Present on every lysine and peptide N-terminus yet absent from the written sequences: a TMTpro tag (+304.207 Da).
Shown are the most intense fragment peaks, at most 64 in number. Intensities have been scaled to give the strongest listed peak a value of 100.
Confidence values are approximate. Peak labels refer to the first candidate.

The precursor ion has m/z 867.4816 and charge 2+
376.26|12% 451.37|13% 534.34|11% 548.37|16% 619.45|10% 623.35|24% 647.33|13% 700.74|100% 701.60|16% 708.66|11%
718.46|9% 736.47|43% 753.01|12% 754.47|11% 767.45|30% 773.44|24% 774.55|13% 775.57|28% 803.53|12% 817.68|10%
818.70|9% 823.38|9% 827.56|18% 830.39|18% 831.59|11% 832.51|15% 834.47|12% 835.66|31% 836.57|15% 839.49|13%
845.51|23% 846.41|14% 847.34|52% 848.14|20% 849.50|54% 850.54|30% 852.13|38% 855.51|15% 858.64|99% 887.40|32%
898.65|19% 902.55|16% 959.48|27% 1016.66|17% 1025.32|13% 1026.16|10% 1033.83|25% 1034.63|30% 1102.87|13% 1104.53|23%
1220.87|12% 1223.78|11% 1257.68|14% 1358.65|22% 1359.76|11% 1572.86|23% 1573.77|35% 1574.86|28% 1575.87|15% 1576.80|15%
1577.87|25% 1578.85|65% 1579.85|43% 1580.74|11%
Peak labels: 718.46 [y6]; 902.55 [y8 +PS]; 959.48 [y9 +G]; 1257.68 [y12 +GLQ]; 1358.65 [y13 +T]; 376.26 [b1 +A]; 534.34 [b3 +TG]; 647.33 [b4 +L]; 775.57 [b5 +Q]; 832.51 [b6 +G]; 1016.66 [b8 +PS]; 619.45 [a4]; 858.64 [p-H2O^2]; 1359.76 [y13 13C]
Possible sequences:
  ATGLQGPSPTTFPR (0.98)
Chemical formula: C71[13C]7H125N19[15N]2O23
Theoretical neutral mass: 1732.9433 Da
Precursor error: +3.1 ppm
Bond coverage: 7 of 13
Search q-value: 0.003
Protein: Decreased expression in renal and prostate cancer protein (DERPC, P0CG12)
Protein's organism: Homo sapiens
Stretches of unproven order: P7-S8, P9-R14

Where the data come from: Sample origin: Homo sapiens. enzyme=trypsin. Instrument: Orbitrap Fusion Lumos; fragmentation: CID. Fragment tolerance: 0.5 m/z.